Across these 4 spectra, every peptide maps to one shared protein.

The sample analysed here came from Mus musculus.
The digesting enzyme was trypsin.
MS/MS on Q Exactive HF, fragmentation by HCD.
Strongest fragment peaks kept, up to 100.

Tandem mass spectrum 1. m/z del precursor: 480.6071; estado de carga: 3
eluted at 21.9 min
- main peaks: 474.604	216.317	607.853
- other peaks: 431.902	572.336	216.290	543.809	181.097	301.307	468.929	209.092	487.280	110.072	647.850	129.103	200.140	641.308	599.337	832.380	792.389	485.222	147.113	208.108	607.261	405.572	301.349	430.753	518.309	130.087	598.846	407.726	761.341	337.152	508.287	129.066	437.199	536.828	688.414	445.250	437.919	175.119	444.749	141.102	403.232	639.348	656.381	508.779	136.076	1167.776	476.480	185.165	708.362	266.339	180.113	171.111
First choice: QPAGLREGITRGGK, probability 99%
Interpreted peaks: int AG at 129.07, y1-18 at 129.10, y1-17 at 130.09, y1 at 147.11, b2-18 at 208.11, b2-17 at 209.09, b4-17 at 337.15, y12^3 at 405.57, p-18^3 at 474.60, y9^2 at 487.28, y5 at 518.31, y11^2 at 572.34, y12-18^2 at 598.85, y12-17^2 at 599.34, y12^2 at 607.85, y13^2 at 656.38, y7 at 688.41

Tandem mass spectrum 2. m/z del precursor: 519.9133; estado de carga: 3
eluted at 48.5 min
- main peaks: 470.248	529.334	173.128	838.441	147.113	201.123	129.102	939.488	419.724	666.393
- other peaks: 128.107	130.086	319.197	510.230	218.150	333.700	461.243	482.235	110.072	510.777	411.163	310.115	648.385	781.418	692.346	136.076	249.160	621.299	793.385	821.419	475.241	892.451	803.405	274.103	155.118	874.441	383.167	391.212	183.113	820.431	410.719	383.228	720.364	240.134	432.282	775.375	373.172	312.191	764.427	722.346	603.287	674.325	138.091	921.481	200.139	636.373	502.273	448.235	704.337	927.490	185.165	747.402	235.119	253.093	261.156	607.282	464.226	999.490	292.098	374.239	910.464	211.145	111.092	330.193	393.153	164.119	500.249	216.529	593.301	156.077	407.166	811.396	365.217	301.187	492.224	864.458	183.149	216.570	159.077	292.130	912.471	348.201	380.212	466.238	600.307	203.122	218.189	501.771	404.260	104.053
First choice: NDESLSMDYVRTK, probability 99%
Interpreted peaks: imm M at 104.05, y1-18 at 129.10, y1-17 at 130.09, imm Y at 136.08, y1 at 147.11, y5^2 at 333.70, y6^2 at 391.21, y3 at 404.26, y8^2 at 500.25, y10^2 at 600.31, y5-18 at 648.39, y5 at 666.39, y12^2 at 722.35, y6 at 781.42, y8 at 999.49

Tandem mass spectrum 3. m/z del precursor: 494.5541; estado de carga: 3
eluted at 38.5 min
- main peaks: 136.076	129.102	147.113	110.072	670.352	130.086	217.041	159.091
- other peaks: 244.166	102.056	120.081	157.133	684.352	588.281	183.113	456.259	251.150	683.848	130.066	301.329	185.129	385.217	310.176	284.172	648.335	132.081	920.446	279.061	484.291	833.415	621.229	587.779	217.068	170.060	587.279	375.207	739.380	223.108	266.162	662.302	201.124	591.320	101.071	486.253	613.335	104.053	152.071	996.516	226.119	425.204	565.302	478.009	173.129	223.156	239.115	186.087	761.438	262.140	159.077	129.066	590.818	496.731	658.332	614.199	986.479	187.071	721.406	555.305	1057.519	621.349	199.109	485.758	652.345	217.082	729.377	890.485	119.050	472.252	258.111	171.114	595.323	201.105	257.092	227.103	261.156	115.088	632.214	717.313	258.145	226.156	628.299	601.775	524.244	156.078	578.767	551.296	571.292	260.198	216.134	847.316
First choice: WSCGQSYGEVTHK, probability 99%
Interpreted peaks: imm Q at 101.07, imm E at 102.06, imm H at 110.07, y1-18 at 129.10, y1-17 at 130.09, imm Y at 136.08, y1 at 147.11, imm W at 159.09, y2-18 at 266.16, y2 at 284.17, y3 at 385.22, y4 at 484.29, y5-18 at 595.32, y5 at 613.34, b6-17 at 632.21, y6-18 at 652.35, y6 at 670.35, y7 at 833.42, y8 at 920.45

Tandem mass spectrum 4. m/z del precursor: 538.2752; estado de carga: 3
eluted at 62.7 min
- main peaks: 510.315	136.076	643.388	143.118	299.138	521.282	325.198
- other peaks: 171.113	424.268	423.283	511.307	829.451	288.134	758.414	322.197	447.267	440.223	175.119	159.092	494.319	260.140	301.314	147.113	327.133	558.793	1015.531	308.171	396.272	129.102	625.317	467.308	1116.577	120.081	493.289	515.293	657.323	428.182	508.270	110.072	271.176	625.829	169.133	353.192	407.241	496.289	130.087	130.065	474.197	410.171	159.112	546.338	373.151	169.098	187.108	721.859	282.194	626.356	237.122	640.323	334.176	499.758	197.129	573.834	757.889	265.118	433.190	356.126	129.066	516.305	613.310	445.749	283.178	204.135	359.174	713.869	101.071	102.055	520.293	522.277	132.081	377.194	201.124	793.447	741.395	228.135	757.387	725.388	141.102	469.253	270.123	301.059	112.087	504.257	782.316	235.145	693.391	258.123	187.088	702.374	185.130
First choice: AVYYTWADPVGSRK, probability 99%
Interpreted peaks: imm R-17 at 112.09, y1-18 at 129.10, y1-17 at 130.09, imm Y at 136.08, a2 at 143.12, y1 at 147.11, imm W at 159.09, b2 at 171.11, y6^2 at 322.20, b3 at 334.18, int TWA at 359.17, int WAD at 373.15, int YYT-18 at 410.17, int YYT at 428.18, y4 at 447.27, int TWAD at 474.20, y9-17^2 at 499.76, y9^2 at 508.27, y5 at 546.34, y10^2 at 558.79, y6-17 at 626.36, y11^2 at 640.32, y6 at 643.39, y12^2 at 721.86, y7-17 at 741.40, y7 at 758.41, y8 at 829.45, y9 at 1015.53, y10 at 1116.58

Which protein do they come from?
Intermembrane lipid transfer protein VPS13A (Vps13a, Q5H8C4).